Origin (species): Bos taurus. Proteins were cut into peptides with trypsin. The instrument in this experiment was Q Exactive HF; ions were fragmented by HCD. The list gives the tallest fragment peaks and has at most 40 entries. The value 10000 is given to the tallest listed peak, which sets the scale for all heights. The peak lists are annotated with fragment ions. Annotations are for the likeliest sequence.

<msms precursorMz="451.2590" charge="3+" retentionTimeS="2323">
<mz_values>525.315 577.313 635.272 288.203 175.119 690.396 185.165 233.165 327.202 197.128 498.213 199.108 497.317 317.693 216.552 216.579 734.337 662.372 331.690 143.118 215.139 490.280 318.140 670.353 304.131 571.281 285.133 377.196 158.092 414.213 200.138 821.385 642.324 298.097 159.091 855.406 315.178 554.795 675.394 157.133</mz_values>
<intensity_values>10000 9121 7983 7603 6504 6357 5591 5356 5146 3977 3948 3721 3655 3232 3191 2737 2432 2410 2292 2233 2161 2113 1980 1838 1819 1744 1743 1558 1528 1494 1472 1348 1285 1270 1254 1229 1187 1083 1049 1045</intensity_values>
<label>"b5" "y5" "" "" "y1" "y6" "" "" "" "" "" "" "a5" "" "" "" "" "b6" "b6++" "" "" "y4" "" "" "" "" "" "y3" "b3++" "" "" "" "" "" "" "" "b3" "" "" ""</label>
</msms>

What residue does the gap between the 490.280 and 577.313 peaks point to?
With a residue mass of 87.032, serine (S) matches the gap of 87.033.

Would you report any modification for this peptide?
No, none.

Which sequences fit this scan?
- GRTPLHLSIMAR [0.99]